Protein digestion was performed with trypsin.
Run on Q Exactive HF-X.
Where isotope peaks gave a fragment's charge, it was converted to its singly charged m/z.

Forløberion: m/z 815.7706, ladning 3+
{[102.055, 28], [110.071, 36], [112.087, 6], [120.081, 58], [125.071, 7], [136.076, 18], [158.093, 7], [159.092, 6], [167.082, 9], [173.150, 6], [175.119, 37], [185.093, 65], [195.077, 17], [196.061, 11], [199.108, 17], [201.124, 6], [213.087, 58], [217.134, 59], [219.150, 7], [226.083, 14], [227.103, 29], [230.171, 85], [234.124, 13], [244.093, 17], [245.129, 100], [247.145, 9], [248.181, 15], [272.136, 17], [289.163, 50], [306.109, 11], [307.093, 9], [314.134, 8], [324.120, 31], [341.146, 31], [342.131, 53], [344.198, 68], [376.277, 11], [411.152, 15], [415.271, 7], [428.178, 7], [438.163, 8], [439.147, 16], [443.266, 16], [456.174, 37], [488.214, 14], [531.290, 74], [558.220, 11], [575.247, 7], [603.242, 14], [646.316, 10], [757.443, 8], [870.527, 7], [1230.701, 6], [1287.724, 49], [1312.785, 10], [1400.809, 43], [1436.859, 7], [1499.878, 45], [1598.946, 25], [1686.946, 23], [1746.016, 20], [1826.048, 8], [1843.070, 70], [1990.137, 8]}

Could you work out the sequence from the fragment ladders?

Precursor m/z 815.7706 at 3+ works out to 2444.290 Da neutral mass.

y fragments, read from the C-terminus, starting with one water and one proton (19.018):
y1 175.119: +156.101 = R
y2 289.163: +114.044 = N
y4 531.290: +242.127 = a gap that fits E + L/I (order open)
y5 646.316: +115.026 = D
y 1230.701: +584.385 = a stretch of undetermined residues
y 1287.724: +57.023 = G
y 1400.809: +113.085 = L/I
y 1499.878: +99.069 = V
y 1598.946: +99.068 = V
y 1746.016: +147.070 = F
y 1843.070: +97.054 = P
y 1990.137: +147.067 = F
Gap from the last y ion to MH+: 455.16 = a stretch of undetermined residues

From the N-terminus, the b series, with one proton (1.007) as its origin:
b2 213.087: +212.080 = a gap that fits D + P (order open)
b3 342.131: +129.044 = E
b4 456.174: +114.043 = N
b5 603.242: +147.068 = F

What the steps support is [212.080 Da]ENFPFVVLG[584.385 Da]D[242.127 Da]NR; they leave the rest open. L = Leu or Ile.

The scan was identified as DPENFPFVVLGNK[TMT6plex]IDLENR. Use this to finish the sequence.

- DP: calculated 212.080, observed 212.080
- NK[TMT6plex]I: calculated 584.385, observed 584.385
- LE: calculated 242.127, observed 242.127
Peptide mass: 2444.290 Da (calculated).

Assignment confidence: 99%
Peak identities: 245.129 [int. FP]; 230.171 [whole tag]; 531.290 [y4]; 1843.070 [y14]; 344.198 [int. PFV]; 185.093 [a2]; 217.134 [int. FP-CO]; 213.087 [b2]; 120.081 [imm. F]; 342.131 [b3]; 289.163 [y2]; 1287.724 [y9]; 1499.878 [y11]; 1400.809 [y10]; 456.174 [b4]; 175.119 [y1]; 324.120 [b3-H2O]; 341.146 [int. PEN]; 227.103 [int. PE]; 102.055 [imm. E]; 1598.946 [y12]; 1746.016 [y13]; 244.093 [int. EN]; 199.108 [int. PE-CO]; 195.077 [b2-H2O]; 272.136 [y2-NH3]; 443.266 [int. PFVV]; 439.147 [b4-NH3]; 488.214 [int. PENF]; 603.242 [b5]; 226.083 [int. EN-H2O]; 646.316 [y5]; 247.145 [int. FV]; 438.163 [b4-H2O]; 314.134 [a3]; 1990.137 [y15]; 1826.048 [y14-NH3]; 575.247 [a5]; 158.093 [y1-NH3]; 428.178 [a4]; 219.150 [int. FV-CO]; 1230.701 [y8]; 112.087 [imm. R-NH3]